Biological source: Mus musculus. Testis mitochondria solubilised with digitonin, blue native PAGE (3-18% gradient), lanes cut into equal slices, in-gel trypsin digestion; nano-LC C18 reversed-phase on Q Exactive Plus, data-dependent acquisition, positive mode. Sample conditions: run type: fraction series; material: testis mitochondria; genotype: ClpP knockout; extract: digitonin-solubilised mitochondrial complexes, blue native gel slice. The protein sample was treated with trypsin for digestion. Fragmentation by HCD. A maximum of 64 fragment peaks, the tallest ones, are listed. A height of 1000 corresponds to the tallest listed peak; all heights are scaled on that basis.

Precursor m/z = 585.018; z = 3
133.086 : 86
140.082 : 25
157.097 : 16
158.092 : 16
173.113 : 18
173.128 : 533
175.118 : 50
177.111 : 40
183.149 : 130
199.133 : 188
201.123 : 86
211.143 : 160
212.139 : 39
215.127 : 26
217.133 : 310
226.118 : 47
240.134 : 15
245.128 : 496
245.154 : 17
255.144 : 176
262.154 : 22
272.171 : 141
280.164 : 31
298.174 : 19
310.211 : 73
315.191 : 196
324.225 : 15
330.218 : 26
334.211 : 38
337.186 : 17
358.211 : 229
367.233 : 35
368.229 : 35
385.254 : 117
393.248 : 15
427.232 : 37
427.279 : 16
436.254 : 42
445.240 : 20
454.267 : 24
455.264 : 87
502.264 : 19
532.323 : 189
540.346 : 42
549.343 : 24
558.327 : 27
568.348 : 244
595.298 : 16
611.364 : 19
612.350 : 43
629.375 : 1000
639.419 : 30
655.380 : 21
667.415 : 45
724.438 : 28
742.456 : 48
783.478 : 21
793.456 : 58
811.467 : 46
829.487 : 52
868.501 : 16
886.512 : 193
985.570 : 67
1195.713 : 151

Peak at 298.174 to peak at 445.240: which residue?
Delta = 147.066; match: phenylalanine (F) (residue mass 147.068).

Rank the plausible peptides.
#1 SLPFLPLVGSLPFLPR, probability 99%

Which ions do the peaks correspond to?
157.097 internal-VG, 158.092 y1-NH3, 173.128 a2, 175.118 y1, 183.149 internal-LP-CO, 201.123 b2, 211.143 internal-LP, 217.133 internal-PF-CO, 245.128 internal-PF, 255.144 y2-NH3, 272.171 y2, 280.164 b3-H2O, 298.174 b3, 310.211 internal-PLV, 315.191 y5^2, 324.225 internal-LPL, 358.211 internal-LPF, 367.233 internal-PLVG, 368.229 y3-NH3, 385.254 y3, 427.232 b4-H2O, 445.240 b4, 454.267 internal-PLVGS, 455.264 internal-PFLP, 532.323 y4, 558.327 b5, 568.348 internal-PFLPL, 612.350 y5-NH3, 629.375 y5, 655.380 b6, 667.415 internal-PFLPLV, 742.456 y6, 829.487 y7, 868.501 y8-H2O, 886.512 y8, 985.570 y9, 1195.713 y11

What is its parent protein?
Steroid 17-alpha-hydroxylase/17,20 lyase (Cyp17a1, P27786), residues 30 to 45.

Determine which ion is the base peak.
m/z 629.375 corresponds to y5, i.e. the last 5 residues (PFLPR), charge 1+.

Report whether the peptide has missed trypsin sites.
It has none.

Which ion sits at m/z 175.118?
You are looking at y1 at m/z 175.118, which corresponds to the last residue (R), charge 1+.